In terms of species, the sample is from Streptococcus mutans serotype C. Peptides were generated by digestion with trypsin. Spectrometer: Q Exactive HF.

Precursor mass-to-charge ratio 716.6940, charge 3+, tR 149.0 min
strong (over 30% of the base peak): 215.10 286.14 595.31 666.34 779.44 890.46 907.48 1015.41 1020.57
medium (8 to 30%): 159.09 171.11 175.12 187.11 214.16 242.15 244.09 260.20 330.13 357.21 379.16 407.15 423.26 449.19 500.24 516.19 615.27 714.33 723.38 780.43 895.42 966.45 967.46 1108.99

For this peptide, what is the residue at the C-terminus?
K (lysine).

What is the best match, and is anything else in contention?
* VDAVDN(deam)VDADLLQIAGDYLK, 0.95

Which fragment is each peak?
171.11 (internal AV) | 187.11 (a2+) | 214.16 (internal LQ-CO) | 215.10 (b2+) | 242.15 (internal LQ) | 244.09 (internal AGD) | 260.20 (y2+) | 286.14 (b3+) | 330.13 (internal VDN(deam)) | 407.15 (internal AGDY) | 423.26 (y3+) | 500.24 (b5+) | 595.31 (y5+) | 615.27 (b6+) | 666.34 (y6+) | 714.33 (b7+) | 890.46 (y8-NH3+) | 907.48 (y8+) | 1015.41 (b10+) | 1020.57 (y9+)

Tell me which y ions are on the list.
y2, y3, y5, y6, y8 and y9.